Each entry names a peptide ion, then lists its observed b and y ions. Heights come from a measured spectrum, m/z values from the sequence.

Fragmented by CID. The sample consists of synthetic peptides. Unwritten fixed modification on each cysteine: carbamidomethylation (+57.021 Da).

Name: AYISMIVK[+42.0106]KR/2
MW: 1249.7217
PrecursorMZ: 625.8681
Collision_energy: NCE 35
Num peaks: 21
235.108 25 b2
303.214 13 y2
343.240 3 y5++
348.192 8 b3
408.760 8 y6++
435.224 19 b4
452.276 45 y7++
473.319 40 y3
508.818 100 y8++
538.812 3 b9++
566.264 12 b5
572.388 73 y4
590.350 18 y9++
679.348 8 b6
685.472 70 y5
778.417 5 b7
816.512 40 y6
903.544 98 y7
948.522 5 b8
1016.628 22 y8
1076.617 2 b9

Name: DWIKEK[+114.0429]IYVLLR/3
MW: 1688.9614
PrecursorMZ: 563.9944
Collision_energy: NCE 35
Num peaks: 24
175.119 2 y1
288.203 5 y2
302.114 55 b2
332.213 7 y5++
388.755 3 y6++
401.287 28 y3
415.198 11 b3
457.740 8 b6++
500.355 57 y4
509.824 4 y7++
514.282 33 b7++
543.293 1 b4
574.345 2 y8++
595.814 12 b8++
638.393 58 y9++
645.348 12 b9++
663.419 83 y5
672.335 3 b5
694.935 100 y10++
701.890 6 b10++
758.432 2 b11++
776.503 21 y6
914.473 4 b6
1027.557 4 b7

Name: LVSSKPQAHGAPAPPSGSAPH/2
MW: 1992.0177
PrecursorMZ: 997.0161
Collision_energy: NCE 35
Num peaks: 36
387.224 2 b4
411.199 1 y4
468.220 3 y5
515.319 3 b5
555.252 4 y6
612.372 9 b6
652.305 9 y7
739.860 5 y16++
740.430 9 b7
749.358 100 y8
791.920 4 b17++
803.908 6 y17++
811.467 13 b8
820.395 6 y9
847.424 5 y18++
870.955 34 b19++
890.940 25 y19++
917.448 58 y10
919.481 34 b20++
940.474 10 y20++
948.526 56 b9
988.485 24 y11
1005.548 3 b10
1045.506 29 y12
1076.585 58 b11
1173.637 3 b12
1182.565 12 y13
1244.675 89 b13
1253.602 6 y14
1341.727 6 b14
1478.714 46 y16
1525.812 3 b16
1582.834 5 b17
1606.808 1 y17
1669.866 2 b18
1740.903 29 b19

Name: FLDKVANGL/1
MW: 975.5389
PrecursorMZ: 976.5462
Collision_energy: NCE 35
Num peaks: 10
376.187 9 b3
473.272 2 y5
504.282 38 b4
601.367 22 y6
603.350 100 b5
674.387 91 b6
716.394 26 y7
788.430 68 b7
829.478 4 y8
845.452 37 b8

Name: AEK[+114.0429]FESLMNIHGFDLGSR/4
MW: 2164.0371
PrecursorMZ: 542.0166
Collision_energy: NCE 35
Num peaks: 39
201.087 7 b2
295.650 1 b4++
319.172 8 y3
360.172 10 b5++
372.525 2 y10+++
403.688 6 b6++
416.205 12 y11+++
432.257 7 y4
443.225 7 b3
444.720 4 y8++
453.899 18 y12+++
460.230 23 b7++
482.910 24 y13+++
491.238 1 b12+++
501.262 7 y9++
525.750 8 b8++
547.283 1 y5
558.283 28 y10++
574.947 2 y15+++
578.603 5 b14+++
582.771 2 b9++
590.293 5 b4
616.298 4 b15+++
623.803 100 y11++
635.305 3 b16+++
639.313 1 b10++
655.660 50 y16+++
680.346 17 y12++
694.352 1 y6
698.674 3 y17+++
719.336 12 b5
723.862 34 y13++
751.373 3 y7
788.383 4 y14++
806.368 6 b6
867.401 5 b14++
888.432 1 y8
919.452 5 b7
952.454 1 b16++

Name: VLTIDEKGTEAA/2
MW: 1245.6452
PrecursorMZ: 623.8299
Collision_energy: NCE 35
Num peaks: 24
213.160 18 b2
290.135 2 y3
314.207 16 b3
410.688 4 y8++
427.292 6 b4
428.742 2 b8++
448.204 4 y5
479.266 1 b9++
517.754 29 y10++
542.318 11 b5
543.787 35 b10++
574.296 5 y11++
576.299 7 y6
579.306 99 b11++
671.361 7 b6
705.341 19 y7
799.456 8 b7
820.368 69 y8
856.477 4 b8
933.452 33 y9
957.525 13 b9
1034.500 100 y10
1086.568 34 b10
1147.584 1 y11

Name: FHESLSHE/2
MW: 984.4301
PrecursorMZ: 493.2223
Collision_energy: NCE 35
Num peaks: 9
285.135 93 b2
372.151 8 y3
414.177 23 b3
419.688 100 y7++
485.235 22 y4
572.267 27 y5
614.293 4 b5
701.310 97 y6
838.369 4 y7

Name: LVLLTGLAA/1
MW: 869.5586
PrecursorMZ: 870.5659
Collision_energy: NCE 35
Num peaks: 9
432.245 3 y5
439.328 2 b4
540.376 5 b5
545.329 4 y6
597.397 13 b6
658.413 6 y7
710.481 57 b7
757.482 3 y8
781.518 100 b8

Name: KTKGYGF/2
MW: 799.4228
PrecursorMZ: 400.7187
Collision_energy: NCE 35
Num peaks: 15
166.086 27 y1
223.108 20 y2
230.150 4 b2
286.147 3 y5++
289.668 2 b5++
318.179 10 b6++
336.671 6 y6++
358.245 6 b3
386.171 9 y3
415.266 3 b4
443.193 6 y4
571.287 14 y5
578.330 8 b5
635.351 12 b6
672.335 100 y6

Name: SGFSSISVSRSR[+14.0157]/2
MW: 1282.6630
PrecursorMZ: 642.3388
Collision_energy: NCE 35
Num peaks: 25
189.135 16 y1
276.167 27 y2
292.129 30 b3
353.204 13 y6++
379.161 26 b4
409.746 20 y7++
432.268 18 y3
453.262 42 y8++
466.193 20 b5
496.778 42 y9++
504.759 15 b10++
519.300 41 y4
570.312 46 y10++
579.277 9 b6
598.823 100 y11++
618.368 68 y5
666.309 7 b7
705.400 69 y6
765.378 4 b8
818.484 22 y7
852.410 8 b9
905.516 11 y8
992.548 7 y9
1008.511 44 b10
1095.543 47 b11

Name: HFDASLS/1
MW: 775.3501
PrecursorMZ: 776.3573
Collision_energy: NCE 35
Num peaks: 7
285.135 24 b2
400.162 12 b3
471.199 25 b4
492.230 1 y5
558.231 26 b5
639.298 3 y6
671.315 100 b6

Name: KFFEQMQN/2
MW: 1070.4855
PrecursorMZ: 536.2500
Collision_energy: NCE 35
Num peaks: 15
261.119 17 y2
276.171 9 b2
340.674 1 b5++
392.160 44 y3
406.194 12 b6++
423.239 28 b3
470.223 40 b7++
520.218 47 y4
552.282 47 b4
649.261 17 y5
680.340 53 b5
796.329 9 y6
811.381 51 b6
939.439 100 b7
943.398 8 y7